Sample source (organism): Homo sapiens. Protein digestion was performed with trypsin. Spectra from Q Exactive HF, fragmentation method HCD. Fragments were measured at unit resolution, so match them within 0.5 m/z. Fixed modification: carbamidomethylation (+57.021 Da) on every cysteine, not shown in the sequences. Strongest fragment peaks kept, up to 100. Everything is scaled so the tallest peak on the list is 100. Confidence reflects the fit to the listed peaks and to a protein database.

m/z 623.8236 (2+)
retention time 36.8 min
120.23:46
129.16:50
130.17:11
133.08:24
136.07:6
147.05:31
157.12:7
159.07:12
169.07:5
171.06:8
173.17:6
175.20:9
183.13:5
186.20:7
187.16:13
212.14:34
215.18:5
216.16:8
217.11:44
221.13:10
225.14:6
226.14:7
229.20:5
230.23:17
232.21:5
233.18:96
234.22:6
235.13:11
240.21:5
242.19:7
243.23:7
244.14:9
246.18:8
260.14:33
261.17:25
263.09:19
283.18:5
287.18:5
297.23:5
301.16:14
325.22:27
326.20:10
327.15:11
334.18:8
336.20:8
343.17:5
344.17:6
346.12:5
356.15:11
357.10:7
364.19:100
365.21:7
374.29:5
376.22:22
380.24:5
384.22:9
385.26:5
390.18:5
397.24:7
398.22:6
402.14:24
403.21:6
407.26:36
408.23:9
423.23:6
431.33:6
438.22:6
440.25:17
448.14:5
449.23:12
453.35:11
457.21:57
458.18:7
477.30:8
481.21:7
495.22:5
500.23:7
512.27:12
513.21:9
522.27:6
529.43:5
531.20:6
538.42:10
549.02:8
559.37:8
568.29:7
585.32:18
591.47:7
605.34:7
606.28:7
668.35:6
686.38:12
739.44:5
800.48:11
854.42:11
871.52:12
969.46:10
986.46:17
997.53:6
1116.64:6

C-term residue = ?
That is asparagine (N).

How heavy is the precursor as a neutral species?
Take the m/z, subtract 1.00728, multiply what remains by 2, and you get 1245.633 Da.

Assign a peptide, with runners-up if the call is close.
IFDANTKPNLN, probability 0.99

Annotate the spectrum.
233.18 = a2 | 457.21 = y4 | 120.23 = immonium F | 261.17 = b2 | 133.08 = y1 | 376.22 = b3 | 585.32 = y5 | 440.25 = y4-NH3 | 986.46 = y9 | 871.52 = y8 | 686.38 = y6 | 800.48 = y7 | 854.42 = y8-NH3 | 969.46 = y9-NH3 | 246.18 = y2 | 458.18 = y4 isotope | 243.23 = b2-H2O | 568.29 = y5-NH3 | 668.35 = y6-H2O | 1116.64 = y10-NH3 | 343.17 = y3-NH3 | 229.20 = y2-NH3

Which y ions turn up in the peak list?
y1, y2, y4, y5, y6, y7, y8 and y9.

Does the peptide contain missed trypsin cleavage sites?
No, none.

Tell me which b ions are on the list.
b2 and b3.

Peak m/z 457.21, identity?
m/z 457.21 is due to y4, that is, the last 4 residues (PNLN), charge 1+.